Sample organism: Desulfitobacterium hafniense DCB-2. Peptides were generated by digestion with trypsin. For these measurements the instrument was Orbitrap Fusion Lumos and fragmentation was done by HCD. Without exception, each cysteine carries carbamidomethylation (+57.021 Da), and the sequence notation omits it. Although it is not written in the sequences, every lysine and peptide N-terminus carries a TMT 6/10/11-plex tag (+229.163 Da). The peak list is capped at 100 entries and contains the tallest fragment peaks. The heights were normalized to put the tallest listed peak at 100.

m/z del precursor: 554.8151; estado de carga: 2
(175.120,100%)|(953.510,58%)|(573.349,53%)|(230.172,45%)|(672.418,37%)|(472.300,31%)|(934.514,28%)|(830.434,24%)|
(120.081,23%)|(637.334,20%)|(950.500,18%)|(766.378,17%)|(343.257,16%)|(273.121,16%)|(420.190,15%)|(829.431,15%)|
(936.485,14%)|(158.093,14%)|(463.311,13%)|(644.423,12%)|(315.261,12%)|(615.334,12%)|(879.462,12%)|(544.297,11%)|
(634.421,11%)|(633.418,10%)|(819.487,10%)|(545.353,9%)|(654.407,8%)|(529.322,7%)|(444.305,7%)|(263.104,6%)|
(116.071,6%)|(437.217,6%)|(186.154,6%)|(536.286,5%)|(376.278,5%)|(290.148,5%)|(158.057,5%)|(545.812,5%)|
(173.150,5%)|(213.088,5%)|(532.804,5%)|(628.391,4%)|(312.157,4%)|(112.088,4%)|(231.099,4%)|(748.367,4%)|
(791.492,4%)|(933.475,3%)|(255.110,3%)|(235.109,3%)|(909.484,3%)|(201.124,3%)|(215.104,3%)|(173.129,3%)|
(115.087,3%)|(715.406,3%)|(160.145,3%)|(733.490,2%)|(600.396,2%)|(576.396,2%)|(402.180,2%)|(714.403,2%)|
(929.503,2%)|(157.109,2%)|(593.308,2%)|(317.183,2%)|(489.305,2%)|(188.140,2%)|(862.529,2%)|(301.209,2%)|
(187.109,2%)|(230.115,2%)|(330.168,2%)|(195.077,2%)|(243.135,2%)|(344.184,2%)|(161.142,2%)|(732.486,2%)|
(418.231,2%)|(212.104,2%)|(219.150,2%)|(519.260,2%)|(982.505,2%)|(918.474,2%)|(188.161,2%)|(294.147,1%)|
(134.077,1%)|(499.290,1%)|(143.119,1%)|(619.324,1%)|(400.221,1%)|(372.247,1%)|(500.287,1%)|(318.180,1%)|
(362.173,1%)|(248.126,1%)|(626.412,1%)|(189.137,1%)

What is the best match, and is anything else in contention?
- LETVFDR - secure

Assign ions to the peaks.
y1: 175.12
y2: 290.15
y3: 437.22
y4: 536.29
y5: 637.33
y6: 766.38
b1: 343.26
b2: 472.30
b3: 573.35
b4: 672.42
b5: 819.49
b6: 934.51
y1-H2O: 157.11
y1-NH3: 158.09
y2-NH3: 273.12
y3-NH3: 420.19
y4-NH3: 519.26
y5-H2O: 619.32
y6-H2O: 748.37
b4-H2O: 654.41
a1: 315.26
a2: 444.31
a3: 545.35
a4: 644.42
a5: 791.49
parent-H2O 2+: 545.81
int(TV-CO): 173.13
int(TV): 201.12
int(ET-H2O): 213.09
int(ET): 231.10
int(FD-CO): 235.11
int(FD): 263.10
int(ETV-H2O): 312.16
int(ETV): 330.17
int(VFD): 362.17
imm(R-NH3): 112.09
imm(F): 120.08
whole tag: 230.17

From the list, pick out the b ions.
b1, b2, b3, b4, b5 and b6.